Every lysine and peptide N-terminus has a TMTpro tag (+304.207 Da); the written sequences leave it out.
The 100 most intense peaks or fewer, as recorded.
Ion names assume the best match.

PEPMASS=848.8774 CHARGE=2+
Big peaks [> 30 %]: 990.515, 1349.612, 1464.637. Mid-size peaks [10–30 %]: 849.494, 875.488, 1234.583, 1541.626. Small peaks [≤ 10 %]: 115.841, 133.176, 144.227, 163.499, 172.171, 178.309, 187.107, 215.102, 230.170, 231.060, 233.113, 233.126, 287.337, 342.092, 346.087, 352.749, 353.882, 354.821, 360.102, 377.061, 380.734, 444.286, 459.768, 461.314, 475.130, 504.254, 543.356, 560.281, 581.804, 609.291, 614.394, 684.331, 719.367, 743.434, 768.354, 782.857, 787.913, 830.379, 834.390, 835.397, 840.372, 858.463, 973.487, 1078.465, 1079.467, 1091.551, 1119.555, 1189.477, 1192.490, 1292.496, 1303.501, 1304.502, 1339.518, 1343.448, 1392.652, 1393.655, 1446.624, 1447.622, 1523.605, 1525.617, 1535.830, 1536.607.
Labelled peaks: b10 at 1464.637 | b6 at 990.515 | b9 at 1349.612 | b5 at 875.488 | b8 at 1234.583 | b4-NH3 at 743.434 | y2 at 233.113 | b7++ at 560.281 | b2-NH3 at 543.356 | b10-H2O at 1446.624 | b1 at 461.314 | b3-NH3 at 614.394 | b6-NH3 at 973.487 | internal-DD at 231.060 | b10-H2O iso1 at 1447.622 | b5-NH3 at 858.463 | internal-EDD at 360.102 | y2-H2O at 215.102 | b7 at 1119.555 | internal-DDED at 475.130 | internal-DDD at 346.087 | internal-EDD-H2O at 342.092
Rank 1: RVAEDDEDDDVD
Conf.: 0.99
Modifications: only the fixed ones | Chemical formula: C61[13C]7H106N16[15N]2O32 | Calculated mass: 1695.7396 Da | Explained intensity: 63% | Bond coverage: 7 of 11 | Observed mass: 1695.740 Da | Termini: one end was not made by the enzyme

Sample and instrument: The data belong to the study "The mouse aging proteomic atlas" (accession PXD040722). The sample was prepared from Mus musculus. The sample: strain: C57BL/6J; genotype: wild type; mixed in run: ages 6, 15, 24 and 30 months. Digestion of the proteins employed trypsin. Data acquired on Orbitrap Fusion Lumos.